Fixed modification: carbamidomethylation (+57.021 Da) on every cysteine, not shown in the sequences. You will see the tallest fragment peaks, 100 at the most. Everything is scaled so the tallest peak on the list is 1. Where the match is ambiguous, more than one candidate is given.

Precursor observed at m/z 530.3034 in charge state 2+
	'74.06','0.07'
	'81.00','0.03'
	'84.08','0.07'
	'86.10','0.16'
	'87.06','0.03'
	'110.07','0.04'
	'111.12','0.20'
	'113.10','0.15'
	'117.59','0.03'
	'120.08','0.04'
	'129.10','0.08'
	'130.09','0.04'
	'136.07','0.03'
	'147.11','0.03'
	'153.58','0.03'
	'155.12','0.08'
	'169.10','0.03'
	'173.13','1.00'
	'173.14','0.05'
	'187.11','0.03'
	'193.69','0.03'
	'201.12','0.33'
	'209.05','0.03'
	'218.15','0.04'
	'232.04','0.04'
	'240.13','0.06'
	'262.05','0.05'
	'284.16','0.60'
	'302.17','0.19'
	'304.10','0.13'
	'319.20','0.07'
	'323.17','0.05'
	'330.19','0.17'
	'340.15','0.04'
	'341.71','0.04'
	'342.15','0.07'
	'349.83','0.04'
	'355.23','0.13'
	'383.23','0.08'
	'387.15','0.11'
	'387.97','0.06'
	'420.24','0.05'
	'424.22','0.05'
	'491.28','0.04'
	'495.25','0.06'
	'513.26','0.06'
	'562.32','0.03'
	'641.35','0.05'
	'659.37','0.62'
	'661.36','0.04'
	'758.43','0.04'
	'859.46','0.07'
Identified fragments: 147.11 [y1+]; 218.15 [y2+]; 319.20 [y3+]; 420.24 [y4+]; 491.28 [y5+]; 562.32 [y6+]; 659.37 [y7+]; 330.19 [y7++]; 758.43 [y8+]; 201.12 [b2+]; 302.17 [b3+]; 129.10 [y1-H2O+]; 130.09 [y1-NH3+]; 641.35 [y7-H2O+]; 284.16 [b3-H2O+]; 383.23 [b4-H2O+]; 173.13 [a2+]; 169.10 [internal PA]; 240.13 [internal PAA]; 513.26 [internal PAATTA]; 74.06 [T immonium]; 84.08 [K-NH3 immonium]; 86.10 [L/I immonium]
Suggested sequence: SLTVPAATTAK
ID confidence: 99%
Alternatives: none in contention
Molecular formula: C46H82N12O16 | Calculated mass: 1058.5972 Da | Mass error: -4.6 ppm | Share of listed intensity explained: 69% | From protein: Isocitrate dehydrogenase [NADP] (idh, A0A0K2G8E9) | Neutral mass: 1058.592 Da

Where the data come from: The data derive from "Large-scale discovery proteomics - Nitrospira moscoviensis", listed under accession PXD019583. The specimen is from Nitrospira moscoviensis. Sample conditions: run type: fraction series; strain: M-1; genome: NZ_CP011801.1; material: cells; medium: NOB mineral salts medium with nitrite; setting: membrane bioreactor, steady state; extract: soluble protein fraction, high pH reversed-phase fractionated; fraction: high pH fraction 5. Protease: trypsin. Instrument: Q Exactive.